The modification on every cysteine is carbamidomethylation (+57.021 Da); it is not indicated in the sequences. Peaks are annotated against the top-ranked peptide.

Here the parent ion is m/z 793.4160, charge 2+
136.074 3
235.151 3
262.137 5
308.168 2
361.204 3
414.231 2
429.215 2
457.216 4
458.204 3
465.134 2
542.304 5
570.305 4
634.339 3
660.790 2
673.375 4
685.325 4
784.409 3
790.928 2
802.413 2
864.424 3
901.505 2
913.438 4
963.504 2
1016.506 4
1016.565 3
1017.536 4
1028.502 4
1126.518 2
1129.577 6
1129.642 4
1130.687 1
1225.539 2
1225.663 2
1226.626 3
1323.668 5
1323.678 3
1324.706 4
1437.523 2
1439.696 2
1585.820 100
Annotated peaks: 262.137 y2; 542.304 y5-NH3; 1016.506 y9; 685.325 b6; 673.375 y6; 570.305 b5; 1324.706 b12; 457.216 b4; 913.438 b8; 784.409 b7; 1323.678 y12; 136.074 immonium Y; 361.204 y3; 901.505 y8; 802.413 y7; 1439.696 b13; 308.168 int GHL
Putative peptide: YVGHLDVENVVVDK
How sure: confident
Modified residues: none | Elemental formula: C71H112N18O23 | Matched intensity: 26% | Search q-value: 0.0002 | Taxon: Fasciola hepatica | Observed mass: 1584.817 Da | Order taken from the database: Y1-V2, G3-H4, N9-V11

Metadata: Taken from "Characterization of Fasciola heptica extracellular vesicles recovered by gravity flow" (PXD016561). The sample comes from Fasciola hepatica. Conditions of this sample: material: extracellular vesicles from excretory-secretory products; time: adult stage, 5 h culture; extract: gravity flow dialysis isolation. Digestion enzyme: trypsin.